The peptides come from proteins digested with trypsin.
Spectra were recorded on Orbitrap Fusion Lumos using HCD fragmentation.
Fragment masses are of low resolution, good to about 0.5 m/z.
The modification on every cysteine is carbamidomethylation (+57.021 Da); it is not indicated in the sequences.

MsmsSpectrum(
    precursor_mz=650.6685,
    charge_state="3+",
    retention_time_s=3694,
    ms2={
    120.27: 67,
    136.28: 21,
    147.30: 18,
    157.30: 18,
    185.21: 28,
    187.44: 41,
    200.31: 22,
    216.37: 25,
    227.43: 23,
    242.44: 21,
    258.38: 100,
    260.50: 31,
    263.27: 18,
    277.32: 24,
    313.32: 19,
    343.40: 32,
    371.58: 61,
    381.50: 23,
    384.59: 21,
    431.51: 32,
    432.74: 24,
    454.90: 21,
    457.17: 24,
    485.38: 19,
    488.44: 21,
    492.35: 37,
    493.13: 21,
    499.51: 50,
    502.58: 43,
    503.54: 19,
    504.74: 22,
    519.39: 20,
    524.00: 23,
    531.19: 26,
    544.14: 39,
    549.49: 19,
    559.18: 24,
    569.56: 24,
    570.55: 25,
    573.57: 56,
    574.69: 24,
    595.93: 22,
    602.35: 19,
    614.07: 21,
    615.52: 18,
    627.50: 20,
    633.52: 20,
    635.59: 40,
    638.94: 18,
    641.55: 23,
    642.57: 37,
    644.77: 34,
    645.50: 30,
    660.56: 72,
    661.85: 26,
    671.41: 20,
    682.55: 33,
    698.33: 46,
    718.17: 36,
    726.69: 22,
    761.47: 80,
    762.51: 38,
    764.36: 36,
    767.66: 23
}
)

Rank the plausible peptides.
ADALQAGASQFETSAAK(carb)LK (prob. 0.90)

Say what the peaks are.
147.30 y1; 260.50 y2; 431.51 y3; 502.58 y4; 573.57 y5; 660.56 y6; 761.47 y7; 519.39 y9^2; 726.69 y14^2; 187.44 b2; 258.38 b3; 371.58 b4; 499.51 b5; 570.55 b6; 531.19 b11^2; 242.44 y2-18; 384.59 b9-18^2; 120.27 immonium F; 503.54 y4 M+1; 574.69 y5 M+1; 762.51 y7 M+1

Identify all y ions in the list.
y1, y2, y3, y4, y5, y6, y7, y9 and y14.

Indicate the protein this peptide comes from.
Vesicle-associated membrane protein 2 (Vamp2, P63044), residues 67 to 85; number of other genes with the same peptide: 1.

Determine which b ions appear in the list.
b2, b3, b4, b5, b6 and b11.